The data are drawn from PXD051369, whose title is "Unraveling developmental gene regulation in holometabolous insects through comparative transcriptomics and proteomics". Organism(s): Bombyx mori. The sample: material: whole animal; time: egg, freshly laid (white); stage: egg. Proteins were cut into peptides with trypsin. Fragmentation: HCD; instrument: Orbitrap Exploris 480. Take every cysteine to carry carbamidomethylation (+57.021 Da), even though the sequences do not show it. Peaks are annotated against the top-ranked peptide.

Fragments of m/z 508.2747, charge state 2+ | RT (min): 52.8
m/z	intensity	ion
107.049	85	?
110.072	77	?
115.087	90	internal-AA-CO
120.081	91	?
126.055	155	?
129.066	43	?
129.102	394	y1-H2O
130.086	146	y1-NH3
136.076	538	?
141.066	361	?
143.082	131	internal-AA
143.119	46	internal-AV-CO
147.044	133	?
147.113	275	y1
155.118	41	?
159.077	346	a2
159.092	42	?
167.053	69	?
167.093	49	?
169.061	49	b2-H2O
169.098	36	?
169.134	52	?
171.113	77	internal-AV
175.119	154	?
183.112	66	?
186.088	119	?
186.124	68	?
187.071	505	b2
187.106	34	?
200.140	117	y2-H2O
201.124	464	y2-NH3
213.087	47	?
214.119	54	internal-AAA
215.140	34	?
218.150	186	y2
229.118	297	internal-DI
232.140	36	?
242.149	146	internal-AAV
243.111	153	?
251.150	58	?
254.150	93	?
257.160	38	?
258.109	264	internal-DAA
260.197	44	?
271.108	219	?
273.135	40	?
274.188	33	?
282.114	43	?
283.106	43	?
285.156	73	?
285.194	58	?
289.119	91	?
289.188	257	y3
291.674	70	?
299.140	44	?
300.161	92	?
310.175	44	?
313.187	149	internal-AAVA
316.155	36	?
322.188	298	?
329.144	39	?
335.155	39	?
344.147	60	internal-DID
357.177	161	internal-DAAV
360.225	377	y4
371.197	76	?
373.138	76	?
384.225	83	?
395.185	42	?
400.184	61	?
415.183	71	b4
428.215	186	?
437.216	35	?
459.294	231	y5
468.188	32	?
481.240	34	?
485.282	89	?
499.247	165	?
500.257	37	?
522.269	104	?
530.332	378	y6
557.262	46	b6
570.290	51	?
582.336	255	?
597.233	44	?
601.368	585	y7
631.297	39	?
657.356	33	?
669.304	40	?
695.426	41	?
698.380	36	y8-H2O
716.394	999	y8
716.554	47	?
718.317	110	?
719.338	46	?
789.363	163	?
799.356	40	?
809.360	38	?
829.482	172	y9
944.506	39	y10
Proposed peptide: ADIDAAVAAAK - 0.99
Calculated monoisotopic mass: 1014.5346 Da; Error: +0.3 ppm; Cleavages seen: 10 of 10; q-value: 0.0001; Taxon: Bombyx mori; Neutral mass: 1014.535 Da